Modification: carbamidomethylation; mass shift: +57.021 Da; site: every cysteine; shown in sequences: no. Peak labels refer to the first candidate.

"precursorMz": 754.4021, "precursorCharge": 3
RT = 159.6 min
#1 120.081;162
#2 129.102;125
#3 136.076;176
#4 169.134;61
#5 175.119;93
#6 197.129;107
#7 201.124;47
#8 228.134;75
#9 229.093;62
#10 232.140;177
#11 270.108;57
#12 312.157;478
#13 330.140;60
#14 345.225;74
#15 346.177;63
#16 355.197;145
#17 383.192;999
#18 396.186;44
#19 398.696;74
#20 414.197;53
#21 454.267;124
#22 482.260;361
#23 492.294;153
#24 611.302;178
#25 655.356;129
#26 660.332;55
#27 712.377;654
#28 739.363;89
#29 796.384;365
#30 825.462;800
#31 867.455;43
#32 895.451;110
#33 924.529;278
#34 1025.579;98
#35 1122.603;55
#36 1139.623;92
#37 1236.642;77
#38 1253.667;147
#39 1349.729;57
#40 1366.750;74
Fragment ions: 175.119 y1; 232.140 y2; 345.225 y3; 492.294 y4; 655.356 y5; 712.377 y6; 825.462 y7; 924.529 y8; 1025.579 y9; 1139.623 y10; 1253.667 y11; 1366.750 y12; 197.129 b2; 312.157 b3; 383.192 b4; 482.260 b5; 611.302 b6; 739.363 b7; 796.384 b8; 895.451 b9; 1122.603 y10-NH3; 1349.729 y12-NH3; 169.134 a2; 355.197 a4; 454.267 a5; 867.455 a9; 201.124 int TV; 228.134 int IN; 229.093 int NN; 330.140 int NNT; 414.197 int VEQG; 120.081 Imm-F; 136.076 Imm-Y
Candidate: (+26)-LGDAVEQGVINNTVLGYFIGR
Posterior probability: 0.90
Monoisotopic mass: 2260.1852 Da | Mass error: -0.3 ppm | Explained intensity: 93% | Backbone bonds with an ion: 19 of 20 | Organism: Homo sapiens | Measured neutral mass: 2260.184 Da | Residues whose order the peaks leave open: L1-G2

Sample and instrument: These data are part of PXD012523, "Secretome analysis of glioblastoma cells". Taxon: Homo sapiens. Recorded for this sample: strain: LN308 glioblastoma cell line; material: conditioned medium (secretome); medium: serum-free DMEM; extract: ethanol-precipitated proteins, tryptic digest. Protease used: trypsin. MS instrument: Q Exactive | fragmentation: HCD.